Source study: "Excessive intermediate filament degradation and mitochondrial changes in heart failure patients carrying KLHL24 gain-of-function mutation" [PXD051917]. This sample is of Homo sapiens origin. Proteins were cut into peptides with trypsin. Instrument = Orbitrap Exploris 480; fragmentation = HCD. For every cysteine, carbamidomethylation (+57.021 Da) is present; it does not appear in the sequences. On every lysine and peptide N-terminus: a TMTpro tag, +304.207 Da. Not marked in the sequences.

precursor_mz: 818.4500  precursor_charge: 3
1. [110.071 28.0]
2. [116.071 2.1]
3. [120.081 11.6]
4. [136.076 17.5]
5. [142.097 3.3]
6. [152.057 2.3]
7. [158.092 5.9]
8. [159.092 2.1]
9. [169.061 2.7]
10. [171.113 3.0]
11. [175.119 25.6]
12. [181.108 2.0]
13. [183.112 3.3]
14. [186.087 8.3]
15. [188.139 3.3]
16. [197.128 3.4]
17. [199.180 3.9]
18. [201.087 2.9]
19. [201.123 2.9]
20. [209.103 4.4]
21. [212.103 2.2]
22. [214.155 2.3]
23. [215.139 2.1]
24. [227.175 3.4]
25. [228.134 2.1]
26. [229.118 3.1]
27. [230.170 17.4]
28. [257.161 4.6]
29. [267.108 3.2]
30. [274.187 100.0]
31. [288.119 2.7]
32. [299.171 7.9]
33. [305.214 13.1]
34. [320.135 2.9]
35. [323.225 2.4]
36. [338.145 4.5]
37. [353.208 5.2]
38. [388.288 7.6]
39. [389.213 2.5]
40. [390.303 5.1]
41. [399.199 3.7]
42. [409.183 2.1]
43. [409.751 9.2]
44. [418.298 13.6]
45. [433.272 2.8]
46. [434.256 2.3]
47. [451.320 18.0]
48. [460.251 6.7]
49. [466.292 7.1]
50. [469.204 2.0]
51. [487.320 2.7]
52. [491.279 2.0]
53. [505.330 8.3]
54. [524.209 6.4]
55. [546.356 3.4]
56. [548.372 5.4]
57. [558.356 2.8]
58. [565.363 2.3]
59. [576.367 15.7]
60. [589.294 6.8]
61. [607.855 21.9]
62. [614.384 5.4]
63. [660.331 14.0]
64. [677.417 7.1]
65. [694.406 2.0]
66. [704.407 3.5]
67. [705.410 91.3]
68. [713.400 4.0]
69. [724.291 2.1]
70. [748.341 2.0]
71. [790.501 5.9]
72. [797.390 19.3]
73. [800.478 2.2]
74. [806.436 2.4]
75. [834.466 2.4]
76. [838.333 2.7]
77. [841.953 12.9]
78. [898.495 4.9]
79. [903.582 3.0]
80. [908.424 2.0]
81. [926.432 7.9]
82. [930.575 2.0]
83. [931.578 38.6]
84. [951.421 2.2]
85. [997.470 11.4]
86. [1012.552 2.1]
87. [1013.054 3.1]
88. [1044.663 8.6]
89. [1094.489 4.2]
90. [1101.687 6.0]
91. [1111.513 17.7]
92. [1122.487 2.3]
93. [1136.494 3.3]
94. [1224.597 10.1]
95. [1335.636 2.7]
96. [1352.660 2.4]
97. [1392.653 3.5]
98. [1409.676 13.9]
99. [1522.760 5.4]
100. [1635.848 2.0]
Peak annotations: y1 = 175.12 | y2 = 274.19 | y3 = 389.21 | y4 = 460.25 | y5 = 589.29 | y6 = 660.33 | y7 = 797.39 | y7++ = 399.20 | y8 = 926.43 | y9 = 997.47 | y10 = 1111.51 | y11 = 1224.60 | y12 = 1352.66 | y13 = 1409.68 | y14 = 1522.76 | y15 = 1635.85 | b1 = 418.30 | b2 = 505.33 | b3 = 576.37 | b4 = 705.41 | b6 = 931.58 | b7 = 1044.66 | b8 = 1101.69 | y1-NH3 = 158.09 | y2-NH3 = 257.16 | y8-H2O = 908.42 | y10-NH3 = 1094.49 | y12-NH3 = 1335.64 | y13-NH3 = 1392.65 | b2-H2O = 487.32 | b3-H2O = 558.36 | b5-H2O = 800.48 | a1 = 390.30 | a3 = 548.37 | a4 = 677.42 | a6 = 903.58 | internal LG = 171.11 | internal HA-CO = 181.11 | internal GQ = 186.09 | internal LL-CO = 199.18 | internal AE = 201.09 | internal HA = 209.10 | internal LL = 227.18 | internal LN = 228.13 | internal EH = 267.11 | internal SAE = 288.12 | internal LGQ = 299.17 | internal AEH-H2O = 320.14 | internal AEH = 338.15 | internal AEHA = 409.18 | imm H = 110.07 | cleaved tag = 305.21
Possible sequences: {"LSAELLLGQLNAEHAEADVR": "high"}
Molecular formula: C100[13C]7H178N28[15N]2O35
Monoisotopic mass: 2452.3246 Da
Bonds covered: 19 of 19
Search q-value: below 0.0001
Protein match: TGF-beta-activated kinase 1 and MAP3K7-binding protein 1 (TAB1, Q15750)
Residues: 84-103
Species: Homo sapiens
Neutral mass: 2452.328 Da